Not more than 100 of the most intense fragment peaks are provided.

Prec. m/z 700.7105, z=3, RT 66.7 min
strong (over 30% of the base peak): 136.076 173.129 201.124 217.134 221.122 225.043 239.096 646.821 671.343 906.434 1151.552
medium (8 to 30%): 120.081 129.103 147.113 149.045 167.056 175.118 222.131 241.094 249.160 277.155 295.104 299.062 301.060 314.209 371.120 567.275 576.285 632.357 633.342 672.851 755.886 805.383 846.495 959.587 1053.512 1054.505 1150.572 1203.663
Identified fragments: y1 = 147.11, y5 = 632.36, y7 = 846.50, y8 = 959.59, y10 = 1203.66, y13++ = 755.89, b2 = 201.12, b3 = 314.21, y1-H2O = 129.10, a2 = 173.13, immonium Y = 136.08
Possible sequences:
1) SLLYLSGYEDITIDEIKK (90%)
Theoretical neutral mass: 2099.1038 Da | Precursor mass error: +2.8 ppm | Bond coverage: 8 of 17 | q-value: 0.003 | Protein match: Transketolase (tkt, Q57BF3) | Location: 76-93 | Termini: one end was not made by the enzyme | Residues the ladder does not order: S1-L2, Y4-L5, S6-Y8, E9-D10, T12-I13, D14-K17

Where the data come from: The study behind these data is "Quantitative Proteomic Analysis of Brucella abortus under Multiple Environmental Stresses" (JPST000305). Material from Brucella abortus was analysed. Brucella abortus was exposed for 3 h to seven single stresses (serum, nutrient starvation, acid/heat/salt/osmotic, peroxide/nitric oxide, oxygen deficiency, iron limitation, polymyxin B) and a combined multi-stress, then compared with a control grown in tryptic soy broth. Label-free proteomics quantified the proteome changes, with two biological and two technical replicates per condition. Recorded for this sample: strain: 104-M; material: cells. Proteins were subjected to digestion with trypsin. The instrument in this experiment was Q Exactive.